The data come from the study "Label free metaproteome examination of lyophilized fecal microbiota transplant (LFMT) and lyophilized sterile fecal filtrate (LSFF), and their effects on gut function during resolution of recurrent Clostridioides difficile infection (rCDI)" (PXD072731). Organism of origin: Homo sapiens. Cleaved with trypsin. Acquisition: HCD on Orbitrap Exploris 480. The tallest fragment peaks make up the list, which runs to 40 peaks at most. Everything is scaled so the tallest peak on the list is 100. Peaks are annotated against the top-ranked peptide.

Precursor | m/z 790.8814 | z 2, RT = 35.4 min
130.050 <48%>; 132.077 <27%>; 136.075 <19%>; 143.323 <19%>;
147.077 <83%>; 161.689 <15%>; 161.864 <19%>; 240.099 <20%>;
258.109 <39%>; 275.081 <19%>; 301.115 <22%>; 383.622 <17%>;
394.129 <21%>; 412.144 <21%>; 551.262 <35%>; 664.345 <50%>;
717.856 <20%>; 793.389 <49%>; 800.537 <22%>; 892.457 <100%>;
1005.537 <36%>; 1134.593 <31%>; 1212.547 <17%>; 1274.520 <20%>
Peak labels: 147.077: y1 +Q, 551.262: b5, 664.345: b6 +I, 793.389: b7 +E, 892.457: b8 +V, 1005.537: b9 +L, 1134.593: b10 +E, 717.856: b13^2 +GNE, 130.050: y1-17, 258.109: y2-18, 301.115: int(EGN)
Peptide call: LGEHNIEVLEGNEQ
Confidence in the match: confident, 99%
Mods: none | Molecular formula: C66H105N19O26 | Precursor mass error: +0.3 ppm | Bond coverage: 7 of 13 | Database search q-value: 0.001 | Measured neutral mass: 1579.748 Da | Termini: one end was not made by the enzyme